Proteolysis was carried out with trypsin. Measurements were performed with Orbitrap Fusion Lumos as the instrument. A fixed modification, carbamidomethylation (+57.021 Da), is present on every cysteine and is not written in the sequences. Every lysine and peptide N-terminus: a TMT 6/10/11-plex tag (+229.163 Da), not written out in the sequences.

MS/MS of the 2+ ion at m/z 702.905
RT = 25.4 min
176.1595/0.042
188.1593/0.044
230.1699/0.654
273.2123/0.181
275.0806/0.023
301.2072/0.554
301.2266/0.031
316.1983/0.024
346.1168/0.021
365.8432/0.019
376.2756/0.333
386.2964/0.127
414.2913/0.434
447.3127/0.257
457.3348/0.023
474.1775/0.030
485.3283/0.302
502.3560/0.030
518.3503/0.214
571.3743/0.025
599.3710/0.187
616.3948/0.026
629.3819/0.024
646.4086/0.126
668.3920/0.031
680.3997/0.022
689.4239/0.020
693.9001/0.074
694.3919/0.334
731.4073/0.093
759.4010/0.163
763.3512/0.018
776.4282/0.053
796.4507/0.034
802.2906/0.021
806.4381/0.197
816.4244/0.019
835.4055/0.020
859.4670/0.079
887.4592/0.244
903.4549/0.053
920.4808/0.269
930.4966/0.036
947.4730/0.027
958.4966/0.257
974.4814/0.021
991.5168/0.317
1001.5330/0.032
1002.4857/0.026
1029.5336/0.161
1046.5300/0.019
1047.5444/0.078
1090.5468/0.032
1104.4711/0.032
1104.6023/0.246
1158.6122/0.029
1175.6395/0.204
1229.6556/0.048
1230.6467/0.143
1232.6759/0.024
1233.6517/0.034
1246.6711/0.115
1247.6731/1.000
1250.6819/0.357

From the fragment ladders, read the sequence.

Given a precursor m/z of 702.905 and a charge of 2+, the neutral mass equals 1403.795 Da.

Reading from the C-terminal end, the y series starts at water plus a proton (19.018):
y1 376.2756: +357.2578 = K(+229.16)
y2 447.3127: +71.0371 = A
y3 518.3503: +71.0376 = A
y4 646.4086: +128.0583 = Q
y5 806.4381: +160.0295 = C(+57.02)
y6 920.4808: +114.0427 = N
y7 991.5168: +71.0360 = A
y8 1104.6023: +113.0855 = L/I
What remains between the final y ion and the whole peptide (MH+)? 300.20 = A with the terminal +229.16

b ladder, read from the N-terminal end, beginning with a proton (1.007):
b1 301.2072: +300.1999 = A with the terminal +229.16
b2 414.2913: +113.0841 = L/I
b3 485.3283: +71.0370 = A
b4 599.3710: +114.0427 = N
b5 759.4010: +160.0300 = C(+57.02)
b6 887.4592: +128.0582 = Q
b7 958.4966: +71.0374 = A
b8 1029.5336: +71.0370 = A
From the final b ion to the whole peptide (MH+ minus water): 357.26 = K(+229.16)

Assigned peptide ALANCQAAK, theoretical mass 1403.796 Da. The ladders do not distinguish L from I.

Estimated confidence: 0.99
Peak labels:
230.1699	tag ion
301.2072	b1
414.2913	b2
694.3919	precursor-NH3++
376.2756	y1
991.5168	y7
485.3283	b3
920.4808	y6
447.3127	y2
958.4966	b7
1104.6023	y8
887.4592	b6
518.3503	y3
806.4381	y5
599.3710	b4
273.2123	a1
759.4010	b5
1029.5336	b8
386.2964	a2
646.4086	y4
731.4073	a5
859.4670	a6
693.9001	precursor-H2O++
903.4549	y6-NH3
930.4966	a7
1001.5330	a8
474.1775	int(ANCQ)
571.3743	a4
629.3819	y4-NH3
457.3348	a3
275.0806	int(NC)
346.1168	int(ANC)